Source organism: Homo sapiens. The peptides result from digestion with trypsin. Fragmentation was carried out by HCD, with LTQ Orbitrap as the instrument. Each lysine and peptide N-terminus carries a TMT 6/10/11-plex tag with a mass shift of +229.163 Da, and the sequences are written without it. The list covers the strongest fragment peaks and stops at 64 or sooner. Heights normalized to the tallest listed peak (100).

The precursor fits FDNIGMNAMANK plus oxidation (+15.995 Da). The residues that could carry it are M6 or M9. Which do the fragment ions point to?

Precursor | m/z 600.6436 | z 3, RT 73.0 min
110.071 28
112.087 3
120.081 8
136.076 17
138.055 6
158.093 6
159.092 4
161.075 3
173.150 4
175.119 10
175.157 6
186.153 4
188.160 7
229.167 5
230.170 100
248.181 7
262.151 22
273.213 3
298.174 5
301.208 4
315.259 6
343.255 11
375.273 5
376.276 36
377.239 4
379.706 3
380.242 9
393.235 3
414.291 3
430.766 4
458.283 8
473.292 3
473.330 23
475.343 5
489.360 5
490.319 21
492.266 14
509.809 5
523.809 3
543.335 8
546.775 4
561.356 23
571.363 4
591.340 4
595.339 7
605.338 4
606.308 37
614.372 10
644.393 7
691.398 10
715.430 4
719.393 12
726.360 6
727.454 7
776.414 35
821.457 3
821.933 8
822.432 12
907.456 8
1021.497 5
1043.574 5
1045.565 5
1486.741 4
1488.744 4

It sits on M9: FDNIGMNAM[+15.9949]ANK. b6 at 907.456 and b7 at 1021.497 can be matched with the modification on M9, but not with it on M6.

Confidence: almost certain, 99%
Assigned peaks:
mz,ion
376.276,y1
490.319,y2
561.356,y3
377.239,b1
492.266,b2
606.308,b3
719.393,b4
776.414,b5
907.456,b6
1021.497,b7
473.292,y2-NH3
644.393,y4-CH4SO
715.430,y5-CH4SO
691.398,a4
120.081,imm(F)
230.170,tag ion